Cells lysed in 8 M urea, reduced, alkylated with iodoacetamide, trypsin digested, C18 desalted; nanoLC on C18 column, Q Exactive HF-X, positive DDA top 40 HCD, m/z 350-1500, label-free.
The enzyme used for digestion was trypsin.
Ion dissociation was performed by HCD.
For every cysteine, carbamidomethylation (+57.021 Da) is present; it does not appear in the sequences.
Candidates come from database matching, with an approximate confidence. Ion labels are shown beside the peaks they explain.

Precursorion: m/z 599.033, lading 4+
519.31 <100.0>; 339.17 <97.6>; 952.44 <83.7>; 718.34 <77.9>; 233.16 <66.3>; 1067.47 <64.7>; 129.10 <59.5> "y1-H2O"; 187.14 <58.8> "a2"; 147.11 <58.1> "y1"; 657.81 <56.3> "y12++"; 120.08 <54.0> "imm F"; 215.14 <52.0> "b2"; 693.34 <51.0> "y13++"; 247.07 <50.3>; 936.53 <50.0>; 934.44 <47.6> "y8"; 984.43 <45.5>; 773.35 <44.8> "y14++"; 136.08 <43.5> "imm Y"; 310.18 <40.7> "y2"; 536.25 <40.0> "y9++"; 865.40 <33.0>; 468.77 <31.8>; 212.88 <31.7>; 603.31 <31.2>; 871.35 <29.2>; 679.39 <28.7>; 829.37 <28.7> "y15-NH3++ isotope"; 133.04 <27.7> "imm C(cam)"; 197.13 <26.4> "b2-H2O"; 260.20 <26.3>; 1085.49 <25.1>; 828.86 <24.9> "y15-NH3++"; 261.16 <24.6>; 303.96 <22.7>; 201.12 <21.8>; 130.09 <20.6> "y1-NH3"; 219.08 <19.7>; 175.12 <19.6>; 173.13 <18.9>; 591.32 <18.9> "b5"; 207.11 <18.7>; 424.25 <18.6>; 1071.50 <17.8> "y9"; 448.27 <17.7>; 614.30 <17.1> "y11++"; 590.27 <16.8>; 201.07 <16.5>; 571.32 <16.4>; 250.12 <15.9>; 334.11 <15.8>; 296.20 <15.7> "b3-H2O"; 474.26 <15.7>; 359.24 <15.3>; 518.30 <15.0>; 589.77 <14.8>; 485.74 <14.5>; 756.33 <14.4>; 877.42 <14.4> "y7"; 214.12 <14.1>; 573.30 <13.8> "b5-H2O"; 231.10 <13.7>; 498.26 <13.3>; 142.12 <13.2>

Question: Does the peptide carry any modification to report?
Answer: No, none.

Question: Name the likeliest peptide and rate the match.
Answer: LTVNYEQCASGVHGPEGFHYK (confident, 99%)